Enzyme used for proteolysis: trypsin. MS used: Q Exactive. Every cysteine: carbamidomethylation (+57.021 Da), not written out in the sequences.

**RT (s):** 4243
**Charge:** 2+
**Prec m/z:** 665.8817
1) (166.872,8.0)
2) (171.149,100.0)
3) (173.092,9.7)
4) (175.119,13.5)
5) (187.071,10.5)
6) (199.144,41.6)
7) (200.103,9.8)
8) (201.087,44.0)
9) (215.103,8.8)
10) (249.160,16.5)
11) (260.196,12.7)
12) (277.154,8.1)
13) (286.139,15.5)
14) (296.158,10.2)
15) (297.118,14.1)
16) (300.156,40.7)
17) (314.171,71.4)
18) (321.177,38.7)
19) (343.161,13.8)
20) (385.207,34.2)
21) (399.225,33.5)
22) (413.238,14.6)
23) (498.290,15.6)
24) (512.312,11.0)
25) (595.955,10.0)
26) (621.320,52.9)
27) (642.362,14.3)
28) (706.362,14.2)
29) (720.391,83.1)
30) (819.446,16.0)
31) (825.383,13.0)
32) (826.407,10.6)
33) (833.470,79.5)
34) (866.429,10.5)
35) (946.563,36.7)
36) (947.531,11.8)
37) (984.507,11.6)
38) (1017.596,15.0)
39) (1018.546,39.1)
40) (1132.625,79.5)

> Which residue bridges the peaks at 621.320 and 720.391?
Subtraction gives 99.071, which matches the residue mass of valine (V) (99.068).

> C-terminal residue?
It is lysine (K).

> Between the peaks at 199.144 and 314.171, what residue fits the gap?
Measured gap 115.027 versus residue mass 115.027: a match to aspartate (D).

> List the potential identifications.
VVDALIVNSVSSK
P(correct): 99%

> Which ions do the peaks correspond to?
m/z 171.149: a2
m/z 187.071: internal-DA
m/z 199.144: b2
m/z 215.103: internal-VD
m/z 286.139: internal-VDA
m/z 296.158: b3-H2O
m/z 300.156: internal-DAL
m/z 314.171: b3
m/z 321.177: y3
m/z 385.207: b4
m/z 399.225: internal-VDAL
m/z 413.238: internal-DALI
m/z 498.290: b5
m/z 621.320: y6
m/z 720.391: y7
m/z 833.470: y8
m/z 946.563: y9
m/z 1017.596: y10
m/z 1132.625: y11

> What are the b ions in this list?
b2, b3, b4 and b5.

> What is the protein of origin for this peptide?
Uncharacterized protein (THAPS_23509, B5YN98, Thalassiosira pseudonana), residues 274 to 286.